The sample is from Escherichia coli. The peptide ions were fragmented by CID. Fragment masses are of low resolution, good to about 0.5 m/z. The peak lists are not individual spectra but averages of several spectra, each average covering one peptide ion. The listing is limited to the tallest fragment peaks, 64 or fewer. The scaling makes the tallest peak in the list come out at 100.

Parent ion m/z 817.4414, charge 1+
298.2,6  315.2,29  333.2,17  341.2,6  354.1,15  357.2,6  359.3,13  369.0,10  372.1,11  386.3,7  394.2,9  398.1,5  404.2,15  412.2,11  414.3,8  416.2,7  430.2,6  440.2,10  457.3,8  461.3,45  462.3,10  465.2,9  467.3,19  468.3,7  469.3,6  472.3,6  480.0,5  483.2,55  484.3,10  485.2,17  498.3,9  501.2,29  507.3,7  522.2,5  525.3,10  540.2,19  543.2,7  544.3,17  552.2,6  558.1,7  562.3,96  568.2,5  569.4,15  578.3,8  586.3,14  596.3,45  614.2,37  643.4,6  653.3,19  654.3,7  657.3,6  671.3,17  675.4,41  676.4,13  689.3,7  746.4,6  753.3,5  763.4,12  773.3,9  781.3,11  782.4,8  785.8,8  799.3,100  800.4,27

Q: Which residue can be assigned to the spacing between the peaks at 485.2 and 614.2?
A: The peaks are 129.0 apart, matching glutamate (E) with residue mass 129.0.

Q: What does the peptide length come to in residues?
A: Number of residues: 9.

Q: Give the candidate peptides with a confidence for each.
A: AAITGAEGK
Match probability: 99%

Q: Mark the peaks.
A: {"799.3": "prec-H2O", "562.3": "y6", "596.3": "b7-H2O", "461.3": "y5", "675.4": "y7", "614.2": "b7", "315.2": "y3-H2O", "467.3": "b6-H2O", "653.3": "b8-H2O", "485.2": "b6", "544.3": "y6-H2O", "671.3": "b8", "333.2": "y3", "404.2": "y4", "586.3": "a7", "676.4": "y7+i", "462.3": "y5+i", "457.3": "a6", "414.3": "b5", "468.3": "b6-H2O+i", "654.3": "b8-H2O+i"}

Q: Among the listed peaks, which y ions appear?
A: y3, y4, y5, y6 and y7.

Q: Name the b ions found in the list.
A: b5, b6, b7 and b8.